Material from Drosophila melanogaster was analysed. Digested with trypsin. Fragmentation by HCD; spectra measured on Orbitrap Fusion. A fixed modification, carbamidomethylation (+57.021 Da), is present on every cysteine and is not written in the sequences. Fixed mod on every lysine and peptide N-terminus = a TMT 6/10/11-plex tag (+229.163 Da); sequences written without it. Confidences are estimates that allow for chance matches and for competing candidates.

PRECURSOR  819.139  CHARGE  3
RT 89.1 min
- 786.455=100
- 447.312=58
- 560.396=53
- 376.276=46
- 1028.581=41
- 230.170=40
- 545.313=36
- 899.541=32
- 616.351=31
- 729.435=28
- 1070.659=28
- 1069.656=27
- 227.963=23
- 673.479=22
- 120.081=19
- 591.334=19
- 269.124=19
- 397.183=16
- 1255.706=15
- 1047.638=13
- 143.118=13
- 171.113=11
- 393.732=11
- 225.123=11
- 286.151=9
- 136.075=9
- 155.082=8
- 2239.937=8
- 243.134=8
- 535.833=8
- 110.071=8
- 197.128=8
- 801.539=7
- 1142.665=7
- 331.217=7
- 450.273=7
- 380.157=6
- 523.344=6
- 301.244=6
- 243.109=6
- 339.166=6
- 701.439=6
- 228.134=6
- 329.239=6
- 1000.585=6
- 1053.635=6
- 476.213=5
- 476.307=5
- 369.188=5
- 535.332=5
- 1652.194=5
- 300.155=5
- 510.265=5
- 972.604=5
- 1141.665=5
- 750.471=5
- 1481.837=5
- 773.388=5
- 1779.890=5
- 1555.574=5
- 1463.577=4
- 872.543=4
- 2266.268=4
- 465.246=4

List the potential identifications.
TVDALGLELNMPGNQLLAK (secure)

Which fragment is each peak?
mz,ion
143.118,int LG-CO
155.082,int PG
171.113,int LG
225.123,int LE-H2O
228.134,int LN
230.170,tag ion
243.109,int NQ
243.134,int LE
269.124,int PGN
300.155,int DAL
331.217,b1
376.276,y1
397.183,int PGNQ
447.312,y2
510.265,int PGNQL
535.332,y8^2
545.313,b3
560.396,y3
616.351,b4
673.479,y4
701.439,a5
729.435,b5
786.455,b6
801.539,y5
899.541,b7
972.604,y7
1000.585,a8
1028.581,b8
1069.656,y8
1070.659,y8 isotope
1141.665,b9
1255.706,b10

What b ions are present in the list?
b1, b3, b4, b5, b6, b7, b8, b9 and b10.

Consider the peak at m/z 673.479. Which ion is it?
Identity of m/z 673.479: y4 - the last 4 residues (LLAK), charge 1+.